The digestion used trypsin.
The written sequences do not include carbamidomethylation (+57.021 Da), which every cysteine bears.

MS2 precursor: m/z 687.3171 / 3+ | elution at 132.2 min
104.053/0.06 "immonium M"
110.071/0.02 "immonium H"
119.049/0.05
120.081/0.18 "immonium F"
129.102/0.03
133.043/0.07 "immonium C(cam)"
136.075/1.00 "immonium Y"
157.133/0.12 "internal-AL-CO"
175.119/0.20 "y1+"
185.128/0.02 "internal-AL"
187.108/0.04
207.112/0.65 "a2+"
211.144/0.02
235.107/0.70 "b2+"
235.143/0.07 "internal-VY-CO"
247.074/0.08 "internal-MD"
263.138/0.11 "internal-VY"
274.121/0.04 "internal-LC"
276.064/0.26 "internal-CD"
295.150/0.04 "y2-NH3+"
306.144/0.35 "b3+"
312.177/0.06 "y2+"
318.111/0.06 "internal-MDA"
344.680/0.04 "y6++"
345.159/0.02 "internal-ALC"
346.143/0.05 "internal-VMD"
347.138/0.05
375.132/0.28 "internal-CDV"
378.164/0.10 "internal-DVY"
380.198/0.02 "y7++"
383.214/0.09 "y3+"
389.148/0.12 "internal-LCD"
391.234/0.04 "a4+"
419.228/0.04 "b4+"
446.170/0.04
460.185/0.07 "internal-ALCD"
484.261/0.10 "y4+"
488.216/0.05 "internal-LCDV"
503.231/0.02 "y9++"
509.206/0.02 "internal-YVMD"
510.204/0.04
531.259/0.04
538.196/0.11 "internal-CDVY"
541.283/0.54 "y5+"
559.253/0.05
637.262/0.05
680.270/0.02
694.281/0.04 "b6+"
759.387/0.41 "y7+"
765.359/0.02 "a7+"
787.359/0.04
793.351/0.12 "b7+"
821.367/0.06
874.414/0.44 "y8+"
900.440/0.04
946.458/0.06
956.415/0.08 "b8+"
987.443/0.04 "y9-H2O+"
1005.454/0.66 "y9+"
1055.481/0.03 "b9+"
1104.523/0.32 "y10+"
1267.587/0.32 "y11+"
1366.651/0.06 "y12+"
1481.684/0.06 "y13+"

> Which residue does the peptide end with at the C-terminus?
Arginine, written R.

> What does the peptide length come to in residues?
It has 18 residues.

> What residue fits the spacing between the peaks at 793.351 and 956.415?
The gap equals 163.064 and corresponds to tyrosine (Y), which has a residue mass of 163.063.

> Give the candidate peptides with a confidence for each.
#1 YAALCDVYVMDAFGTAHR (99%)

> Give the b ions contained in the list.
b2, b3, b4, b6, b7, b8 and b9.